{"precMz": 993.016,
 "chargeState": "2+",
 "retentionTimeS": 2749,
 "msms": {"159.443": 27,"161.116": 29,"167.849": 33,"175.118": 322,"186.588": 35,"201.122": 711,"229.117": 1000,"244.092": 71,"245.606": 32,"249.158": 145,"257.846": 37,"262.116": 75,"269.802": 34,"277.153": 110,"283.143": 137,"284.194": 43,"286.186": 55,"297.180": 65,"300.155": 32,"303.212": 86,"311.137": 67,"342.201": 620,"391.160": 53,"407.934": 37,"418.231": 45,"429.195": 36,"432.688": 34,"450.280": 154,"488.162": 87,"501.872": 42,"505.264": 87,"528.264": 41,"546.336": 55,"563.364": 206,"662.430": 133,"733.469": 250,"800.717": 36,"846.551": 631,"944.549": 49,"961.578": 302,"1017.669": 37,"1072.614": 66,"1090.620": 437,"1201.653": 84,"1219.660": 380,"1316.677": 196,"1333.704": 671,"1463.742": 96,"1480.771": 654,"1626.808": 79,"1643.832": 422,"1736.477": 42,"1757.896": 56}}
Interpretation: DIIYFNEEDLAVLFKR
Confidence: 99%
Modifications: none
Calculated monoisotopic mass: 1984.0306 Da
Bond coverage: 14 of 15
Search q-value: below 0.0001
Protein match: Uncharacterized protein (Fjoh_3305, A5FEP7)
Taxon: Flavobacterium johnsoniae
Precursor neutral mass: 1984.017 Da
Residues whose order the peaks leave open: D1-I2
Fragment assignments:
175.12 → y1
201.12 → a2
229.12 → b2
244.09 → internal NE
249.16 → internal IY-CO
262.12 → internal FN
277.15 → internal IY
283.14 → internal YF-CO
284.19 → internal LAV
286.19 → y2-NH3
300.16 → internal DLA
303.21 → y2
311.14 → internal YF
342.20 → b3
391.16 → internal FNE
429.20 → internal EDLA
450.28 → y3
488.16 → internal NEED
505.26 → b4
546.34 → y4-NH3
563.36 → y4
662.43 → y5
733.47 → y6
846.55 → y7
944.55 → y8-NH3
961.58 → y8
1072.61 → y9-H2O
1090.62 → y9
1201.65 → y10-H2O
1219.66 → y10
1316.68 → y11-NH3
1333.70 → y11
1463.74 → y12-NH3
1480.77 → y12
1626.81 → y13-NH3
1643.83 → y13

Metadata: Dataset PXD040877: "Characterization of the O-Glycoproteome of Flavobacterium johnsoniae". The sample under study is from Flavobacterium johnsoniae UW101. Experimental condition: strain: UW101; material: soluble fraction; extract: SDS-PAGE gel bands, trypsin digest. Enzyme used for proteolysis: trypsin. Measurements were performed with Orbitrap Fusion Lumos as the instrument.